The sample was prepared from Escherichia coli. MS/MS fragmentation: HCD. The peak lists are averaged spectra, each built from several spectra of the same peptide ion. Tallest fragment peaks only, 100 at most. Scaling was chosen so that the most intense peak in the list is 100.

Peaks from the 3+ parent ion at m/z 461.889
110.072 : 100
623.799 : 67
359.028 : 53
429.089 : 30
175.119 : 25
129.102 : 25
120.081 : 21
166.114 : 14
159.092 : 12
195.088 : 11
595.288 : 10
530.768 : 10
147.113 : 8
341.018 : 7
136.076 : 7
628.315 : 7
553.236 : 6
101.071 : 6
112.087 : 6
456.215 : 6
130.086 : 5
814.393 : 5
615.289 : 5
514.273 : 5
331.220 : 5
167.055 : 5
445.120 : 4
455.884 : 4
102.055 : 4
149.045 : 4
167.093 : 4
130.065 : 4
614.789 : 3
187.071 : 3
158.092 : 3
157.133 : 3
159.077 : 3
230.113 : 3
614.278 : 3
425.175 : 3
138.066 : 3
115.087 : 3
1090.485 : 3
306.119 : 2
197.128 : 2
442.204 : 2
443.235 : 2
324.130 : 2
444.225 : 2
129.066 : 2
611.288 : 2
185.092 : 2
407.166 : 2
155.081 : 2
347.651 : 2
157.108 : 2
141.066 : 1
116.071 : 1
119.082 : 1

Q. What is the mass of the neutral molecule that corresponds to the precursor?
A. 1382.645 Da = 3 × (m/z − 1.00728).

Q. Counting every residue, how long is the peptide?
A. A total of 11 residues.

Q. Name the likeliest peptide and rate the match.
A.
  HGETQWNAERR (confidence 99%)

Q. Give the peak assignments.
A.
- 110.072: Imm-H
- 623.799: y(10) 2+
- 175.119: y(1)
- 166.114: y(2) 2+
- 159.092: Imm-W
- 195.088: b(2)
- 595.288: y(9) 2+
- 530.768: y(8) 2+
- 628.315: y(5)-NH3
- 553.236: b(5)
- 101.071: Imm-Q
- 112.087: Imm-R-NH3
- 456.215: p-NH3 3+
- 814.393: y(6)-NH3
- 615.289: y(10)-NH3 2+
- 514.273: y(4)-NH3
- 331.220: y(2)
- 455.884: p-H2O 3+
- 102.055: Imm-E
- 167.093: a(2)
- 614.789: y(10)-H2O 2+
- 187.071: int. GE
- 158.092: y(1)-NH3
- 159.077: int. GE-CO
- 230.113: int. TQ
- 425.175: b(4)
- 306.119: b(3)-H2O
- 443.235: y(3)-NH3
- 324.130: b(3)
- 407.166: b(4)-H2O
- 157.108: y(1)-H2O

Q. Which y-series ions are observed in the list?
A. y1, y2, y8, y9 and y10.

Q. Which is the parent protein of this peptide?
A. Probable phosphoglycerate mutase GpmB (gpmB, P0A7A2), residues 9 to 19.

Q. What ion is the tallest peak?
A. That peak, m/z 110.072, is Imm-H: the immonium ion of histidine.